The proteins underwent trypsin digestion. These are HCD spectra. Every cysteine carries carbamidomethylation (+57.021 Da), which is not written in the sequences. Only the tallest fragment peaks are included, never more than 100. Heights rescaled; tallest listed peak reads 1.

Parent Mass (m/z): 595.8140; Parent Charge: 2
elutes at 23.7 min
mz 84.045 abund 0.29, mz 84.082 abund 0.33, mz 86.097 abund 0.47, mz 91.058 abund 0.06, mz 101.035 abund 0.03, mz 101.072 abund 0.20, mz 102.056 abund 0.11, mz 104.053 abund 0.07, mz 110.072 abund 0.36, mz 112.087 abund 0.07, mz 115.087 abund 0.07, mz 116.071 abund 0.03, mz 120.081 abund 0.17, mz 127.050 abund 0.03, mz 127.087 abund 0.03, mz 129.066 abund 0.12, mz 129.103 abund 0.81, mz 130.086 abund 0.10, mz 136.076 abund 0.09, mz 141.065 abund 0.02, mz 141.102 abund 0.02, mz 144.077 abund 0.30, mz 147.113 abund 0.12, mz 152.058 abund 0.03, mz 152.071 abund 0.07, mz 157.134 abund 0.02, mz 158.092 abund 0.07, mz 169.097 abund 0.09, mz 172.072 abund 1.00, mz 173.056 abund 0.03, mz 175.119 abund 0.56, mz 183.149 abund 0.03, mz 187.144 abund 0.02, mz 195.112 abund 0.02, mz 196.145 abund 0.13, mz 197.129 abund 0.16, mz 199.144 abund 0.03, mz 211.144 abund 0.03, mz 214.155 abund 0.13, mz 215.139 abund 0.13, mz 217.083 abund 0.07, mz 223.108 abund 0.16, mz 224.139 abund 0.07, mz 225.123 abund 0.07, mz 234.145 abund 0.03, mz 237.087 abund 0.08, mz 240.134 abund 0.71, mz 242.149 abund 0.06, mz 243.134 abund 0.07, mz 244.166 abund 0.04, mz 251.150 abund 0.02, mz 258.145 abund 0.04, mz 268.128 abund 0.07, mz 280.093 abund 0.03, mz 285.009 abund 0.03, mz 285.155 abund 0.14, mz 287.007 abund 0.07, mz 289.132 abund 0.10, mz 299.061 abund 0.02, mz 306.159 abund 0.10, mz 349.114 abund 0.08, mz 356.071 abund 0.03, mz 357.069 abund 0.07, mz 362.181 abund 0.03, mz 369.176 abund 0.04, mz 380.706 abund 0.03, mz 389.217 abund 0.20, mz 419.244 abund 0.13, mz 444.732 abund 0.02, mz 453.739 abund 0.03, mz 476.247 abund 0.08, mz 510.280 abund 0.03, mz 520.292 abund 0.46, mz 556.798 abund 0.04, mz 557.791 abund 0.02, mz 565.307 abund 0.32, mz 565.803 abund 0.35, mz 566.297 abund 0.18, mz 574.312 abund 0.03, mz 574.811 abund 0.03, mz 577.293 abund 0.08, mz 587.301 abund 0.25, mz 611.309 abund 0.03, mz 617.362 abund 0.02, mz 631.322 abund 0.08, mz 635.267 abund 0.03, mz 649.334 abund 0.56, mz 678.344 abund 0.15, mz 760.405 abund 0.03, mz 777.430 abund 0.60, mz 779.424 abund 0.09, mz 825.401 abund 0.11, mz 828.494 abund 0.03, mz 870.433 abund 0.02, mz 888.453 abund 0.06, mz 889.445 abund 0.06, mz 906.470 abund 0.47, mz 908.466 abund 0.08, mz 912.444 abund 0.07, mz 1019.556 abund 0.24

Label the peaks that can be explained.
{"y1": 175.119, "y2": 306.159, "y3": 419.244, "y4": 520.292, "y5": 649.334, "y6": 777.430, "y6²⁺": 389.217, "y7": 906.470, "y7²⁺": 453.739, "y8": 1019.556, "y8²⁺": 510.280, "b1": 172.072, "b2": 285.155, "y1-NH3": 158.092, "y2-NH3": 289.132, "y5-H2O": 631.322, "y6-NH3": 760.405, "y6-NH3²⁺": 380.706, "y7-H2O": 888.453, "y7-NH3": 889.445, "y7-H2O²⁺": 444.732, "b2-NH3": 268.128, "a1": 144.077, "prec-NH3²⁺": 587.301, "internal TL-CO": 187.144, "internal TL-H2O": 197.129, "internal TL": 215.139, "internal LE-H2O": 225.123, "internal EK-H2O": 240.134, "internal LE": 243.134, "internal EK": 258.145, "immonium E-H2O": 84.045, "immonium K-NH3": 84.082, "immonium L/I": 86.097, "immonium Q": 101.072, "immonium E": 102.056, "immonium M": 104.053, "immonium R-NH3": 112.087}

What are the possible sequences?
[Carbamyl]-QLEKETLMR
Estimated confidence: confident, 99%

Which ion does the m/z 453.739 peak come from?
The peak at m/z 453.739 comes from y7²⁺, that is, the last 7 residues (EKETLMR), charge 2+.

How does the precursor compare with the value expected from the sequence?
The calculated m/z equals 595.8135; accordingly, the error equals +0.8 ppm.

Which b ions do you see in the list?
b1 and b2.